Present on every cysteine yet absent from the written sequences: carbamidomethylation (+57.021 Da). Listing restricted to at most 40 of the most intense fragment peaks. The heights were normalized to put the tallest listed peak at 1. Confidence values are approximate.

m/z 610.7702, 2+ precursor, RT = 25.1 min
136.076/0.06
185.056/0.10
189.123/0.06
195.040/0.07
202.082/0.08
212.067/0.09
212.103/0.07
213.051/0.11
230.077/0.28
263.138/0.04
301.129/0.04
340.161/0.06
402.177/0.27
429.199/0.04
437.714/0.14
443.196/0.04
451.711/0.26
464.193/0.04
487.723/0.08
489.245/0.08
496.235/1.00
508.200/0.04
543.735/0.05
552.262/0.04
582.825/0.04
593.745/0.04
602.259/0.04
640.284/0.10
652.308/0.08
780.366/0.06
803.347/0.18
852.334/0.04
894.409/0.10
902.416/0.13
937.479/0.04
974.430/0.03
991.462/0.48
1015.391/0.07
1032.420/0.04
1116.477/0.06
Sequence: DNPNQYHYVA
Probability correct: 99%
Backbone bonds with an ion: 6 of 9
Fragment annotation: 136.08 Imm-Y | 189.12 y2 | 202.08 a2 | 212.07 b2-H2O | 212.10 int(NP) | 213.05 b2-NH3 | 230.08 b2 | 263.14 int(YV) | 301.13 int(YH) | 340.16 int(PNQ) | 464.19 int(YHY) | 487.72 y8-NH3²⁺ | 489.25 y4 | 496.24 y8²⁺ | 508.20 b8-NH3²⁺ | 602.26 p-NH3²⁺ | 640.28 int(PNQYH) | 652.31 y5 | 780.37 y6 | 803.35 int(PNQYHY) | 852.33 b7-NH3 | 894.41 y7 | 974.43 y8-NH3 | 991.46 y8 | 1015.39 b8-NH3 | 1032.42 b8

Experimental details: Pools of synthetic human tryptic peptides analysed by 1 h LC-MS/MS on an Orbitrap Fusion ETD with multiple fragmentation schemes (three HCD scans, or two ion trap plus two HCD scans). Sample details: run type: standard. Ion dissociation was performed by HCD. The sample consists of synthetic peptides.